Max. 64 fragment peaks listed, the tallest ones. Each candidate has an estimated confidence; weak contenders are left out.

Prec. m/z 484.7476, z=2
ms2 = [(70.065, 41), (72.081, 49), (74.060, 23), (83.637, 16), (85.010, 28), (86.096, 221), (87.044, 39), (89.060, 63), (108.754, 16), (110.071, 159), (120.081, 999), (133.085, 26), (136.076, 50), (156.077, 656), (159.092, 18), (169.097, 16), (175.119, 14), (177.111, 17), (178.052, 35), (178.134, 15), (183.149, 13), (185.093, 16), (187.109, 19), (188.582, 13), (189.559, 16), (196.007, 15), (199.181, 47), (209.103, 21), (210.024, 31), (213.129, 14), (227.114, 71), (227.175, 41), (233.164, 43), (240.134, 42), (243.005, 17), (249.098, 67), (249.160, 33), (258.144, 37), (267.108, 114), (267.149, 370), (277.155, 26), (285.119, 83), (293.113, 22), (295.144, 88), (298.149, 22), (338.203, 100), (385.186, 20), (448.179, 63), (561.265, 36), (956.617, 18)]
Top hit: FFILYEH, 0.95
Modified residues: none
Formula: C50H65N9O11
Calculated mass: 967.4804 Da
Matched intensity: 75%
Backbone bonds with an ion: 5 of 6
Observed mass: 967.481 Da
Specificity: one end was not made by the enzyme
Order not fixed by the main ion series: none
Peak identities: L/I immonium = 86.096, H immonium = 110.071, F immonium = 120.081, Y immonium = 136.076, y1+ = 156.077, int IL-CO = 199.181, int IL = 227.175, int LY-CO = 249.160, y2-H2O+ = 267.108, a2+ = 267.149, int LY = 277.155, y2+ = 285.119, int YE = 293.113, b2+ = 295.144, y3+ = 448.179, y4+ = 561.265

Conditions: In terms of species, the sample is from Mus musculus. Sample conditions: strain: C57BL/6J; material: testis; time: 8 weeks of age; extract: calmodulin immunoprecipitation eluate. Digested with trypsin. MS used: Q Exactive HF. Peaks come from MaxQuant's processed lists, in which most multiply charged fragments are given as 1+.